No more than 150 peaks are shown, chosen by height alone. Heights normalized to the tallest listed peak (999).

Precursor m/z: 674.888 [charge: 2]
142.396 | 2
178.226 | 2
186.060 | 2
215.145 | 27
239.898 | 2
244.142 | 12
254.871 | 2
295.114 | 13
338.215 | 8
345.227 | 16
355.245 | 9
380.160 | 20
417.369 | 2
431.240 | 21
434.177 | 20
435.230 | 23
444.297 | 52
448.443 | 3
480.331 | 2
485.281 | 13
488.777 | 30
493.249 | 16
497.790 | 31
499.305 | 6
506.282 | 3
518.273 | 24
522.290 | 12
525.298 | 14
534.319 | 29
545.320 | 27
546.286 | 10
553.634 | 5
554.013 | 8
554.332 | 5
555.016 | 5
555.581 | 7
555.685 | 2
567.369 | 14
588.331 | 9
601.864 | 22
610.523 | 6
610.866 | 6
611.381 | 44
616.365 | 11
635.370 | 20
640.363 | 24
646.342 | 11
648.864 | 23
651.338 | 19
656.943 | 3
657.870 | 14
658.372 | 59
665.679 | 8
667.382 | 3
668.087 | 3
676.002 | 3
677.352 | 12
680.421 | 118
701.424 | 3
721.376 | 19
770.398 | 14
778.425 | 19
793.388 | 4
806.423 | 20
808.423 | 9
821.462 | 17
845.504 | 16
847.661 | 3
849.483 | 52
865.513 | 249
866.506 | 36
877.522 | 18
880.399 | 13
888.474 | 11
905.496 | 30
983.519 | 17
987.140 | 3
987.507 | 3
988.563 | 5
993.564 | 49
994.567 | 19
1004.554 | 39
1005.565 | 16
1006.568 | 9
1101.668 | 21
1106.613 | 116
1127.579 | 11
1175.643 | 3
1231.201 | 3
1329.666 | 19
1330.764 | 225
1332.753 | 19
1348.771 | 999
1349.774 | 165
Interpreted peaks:
345.23 y3
444.30 y4
680.42 y6
865.51 y8
993.56 y9
806.42 b7
905.50 b8
1004.55 b9
488.78 y9-NH3²⁺
545.32 y10-NH3²⁺
601.86 y11-NH3²⁺
338.22 b3-H2O
651.34 b6-H2O
888.47 b8-NH3
215.15 a2
778.43 a7
994.57 y9+i
1005.57 b9+i
1006.57 b9+2i
Peptide call: ELLQGQHVVAVR
Match confidence: confident
Alternative assignments: nothing close
Elemental formula: C59H101N19O17
Monoisotopic mass: 1347.7623 Da
Cleavages seen: 6 of 11
Organism: Phytophthora nicotianae
Measured neutral mass: 1347.761 Da

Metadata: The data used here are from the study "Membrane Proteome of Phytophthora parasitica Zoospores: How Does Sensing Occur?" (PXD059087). Taxon: Phytophthora nicotianae. Conditions of this sample: material: zoospore flagella membrane fraction; time: zoospore stage; medium: V8 liquid medium, then 2% water agar for 7 days, zoospores released in water; extract: membrane-enriched (Mem-PER), SDS-PAGE gel band in-gel tryptic digest. Cleaved with trypsin. What were the spectra measured on? timsTOF Pro.